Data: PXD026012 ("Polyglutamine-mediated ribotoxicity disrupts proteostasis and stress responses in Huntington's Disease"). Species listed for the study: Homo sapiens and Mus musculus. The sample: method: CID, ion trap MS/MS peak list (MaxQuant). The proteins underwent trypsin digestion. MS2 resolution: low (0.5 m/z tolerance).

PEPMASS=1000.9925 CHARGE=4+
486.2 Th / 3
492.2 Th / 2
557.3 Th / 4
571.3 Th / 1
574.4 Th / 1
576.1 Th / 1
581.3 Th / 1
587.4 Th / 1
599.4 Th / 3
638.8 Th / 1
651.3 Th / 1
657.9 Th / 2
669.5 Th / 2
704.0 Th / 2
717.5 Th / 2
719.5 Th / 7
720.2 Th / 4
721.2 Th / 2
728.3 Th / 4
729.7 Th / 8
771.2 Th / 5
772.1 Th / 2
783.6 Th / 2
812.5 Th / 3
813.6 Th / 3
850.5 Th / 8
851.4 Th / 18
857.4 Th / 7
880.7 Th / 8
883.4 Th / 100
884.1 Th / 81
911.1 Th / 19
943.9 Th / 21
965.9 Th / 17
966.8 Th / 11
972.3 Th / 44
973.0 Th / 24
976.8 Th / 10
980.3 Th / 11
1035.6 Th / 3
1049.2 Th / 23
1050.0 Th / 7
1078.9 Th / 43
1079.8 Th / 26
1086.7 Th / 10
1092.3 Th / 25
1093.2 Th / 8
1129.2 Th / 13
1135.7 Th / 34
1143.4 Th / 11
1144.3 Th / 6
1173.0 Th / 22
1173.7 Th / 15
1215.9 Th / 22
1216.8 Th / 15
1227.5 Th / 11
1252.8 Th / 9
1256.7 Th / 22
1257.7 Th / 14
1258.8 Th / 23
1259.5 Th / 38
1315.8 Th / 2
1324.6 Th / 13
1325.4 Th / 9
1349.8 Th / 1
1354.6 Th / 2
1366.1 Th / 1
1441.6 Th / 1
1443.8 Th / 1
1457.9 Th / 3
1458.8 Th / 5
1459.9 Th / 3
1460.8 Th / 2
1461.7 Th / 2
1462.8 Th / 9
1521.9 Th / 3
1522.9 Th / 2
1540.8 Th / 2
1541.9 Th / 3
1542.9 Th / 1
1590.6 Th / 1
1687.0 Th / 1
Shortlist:
  NLEELEEKSTT(ph)PPPAEPVSLPQEPPKAFSWASVTSK - 40%
  NLEELEEKS(ph)TTPPPAEPVSLPQEPPKAFSWASVTSK - 10%
  NLEELEEKSTTPPPAEPVSLPQEPPKAFSWAS(ph)VTSK - 10%
  NLEELEEKSTTPPPAEPVSLPQEPPKAFSWASVTS(ph)K - 5%
Localization is not certain.
Measured neutral mass: 3999.941 Da
Peak assignments, assuming the first: y25^3 883.4 | y20^2 1078.9 | y30^3 1092.3 | b18-H3PO4^2 973.0 | y34^3 1258.8 | y29^3 1049.2 | y32^3 1173.0 | b11-H3PO4 or b34^3 1256.7 | y33^3 1215.9 | y26-H3PO4^3 911.1 | b10 1173.7 | y25^2 1324.6 | y23^2 1227.5 | y21^2 1143.4 | y18^2 980.3 | p-H3PO4^4 976.8 | y16^2 880.7 | y20^3 719.5 | b7 857.4 | b6 728.3 | b5 599.4 | b4 486.2